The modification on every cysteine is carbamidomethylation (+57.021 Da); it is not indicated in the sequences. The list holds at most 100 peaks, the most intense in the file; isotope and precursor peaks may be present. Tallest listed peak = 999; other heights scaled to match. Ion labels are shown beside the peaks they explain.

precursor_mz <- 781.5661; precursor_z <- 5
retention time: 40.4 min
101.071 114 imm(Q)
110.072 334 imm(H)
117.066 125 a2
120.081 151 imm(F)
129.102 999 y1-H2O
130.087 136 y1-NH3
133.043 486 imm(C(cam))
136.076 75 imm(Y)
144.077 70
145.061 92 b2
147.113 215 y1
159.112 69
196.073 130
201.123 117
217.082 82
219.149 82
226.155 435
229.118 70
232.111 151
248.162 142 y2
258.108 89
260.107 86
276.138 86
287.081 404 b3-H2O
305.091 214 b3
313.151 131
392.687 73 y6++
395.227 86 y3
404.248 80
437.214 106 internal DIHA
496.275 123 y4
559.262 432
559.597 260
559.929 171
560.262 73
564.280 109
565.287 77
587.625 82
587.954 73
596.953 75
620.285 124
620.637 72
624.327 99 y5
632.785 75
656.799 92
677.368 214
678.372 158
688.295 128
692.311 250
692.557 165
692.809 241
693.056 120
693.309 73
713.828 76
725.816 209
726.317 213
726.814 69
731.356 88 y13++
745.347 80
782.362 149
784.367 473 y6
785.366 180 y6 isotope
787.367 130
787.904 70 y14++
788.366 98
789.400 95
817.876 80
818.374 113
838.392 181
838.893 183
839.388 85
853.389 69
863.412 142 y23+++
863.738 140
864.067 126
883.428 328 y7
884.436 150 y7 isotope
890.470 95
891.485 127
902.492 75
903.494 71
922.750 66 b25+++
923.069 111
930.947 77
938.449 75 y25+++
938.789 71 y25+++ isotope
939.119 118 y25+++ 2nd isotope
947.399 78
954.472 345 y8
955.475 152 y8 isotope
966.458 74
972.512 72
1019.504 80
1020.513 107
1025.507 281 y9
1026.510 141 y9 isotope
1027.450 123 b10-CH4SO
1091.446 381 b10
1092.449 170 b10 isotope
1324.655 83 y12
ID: GSCVEAM[+15.9949]KPDPKPDGLSEHYDIHADIAAVCQTFTK
Estimated probability: 99%
Also possible: none
Calculated monoisotopic mass: 3902.7914 Da
Intensity explained: 49%
Bonds covered: 17 of 34
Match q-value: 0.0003
Protein: Albumin 1 (alb1, P21848)
Protein's organism: Salmo salar
Observed mass: 3902.794 Da
Residues whose order the peaks leave open: G1-S2, V4-D10, P11-K12, P13-D21, A24-D25

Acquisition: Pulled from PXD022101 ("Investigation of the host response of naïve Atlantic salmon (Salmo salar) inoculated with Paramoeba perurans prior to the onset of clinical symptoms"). Sample from Salmo salar. Recorded for this sample: material: blood serum. Proteins were digested with trypsin. Spectra were acquired by HCD fragmentation; the instrument was Q Exactive.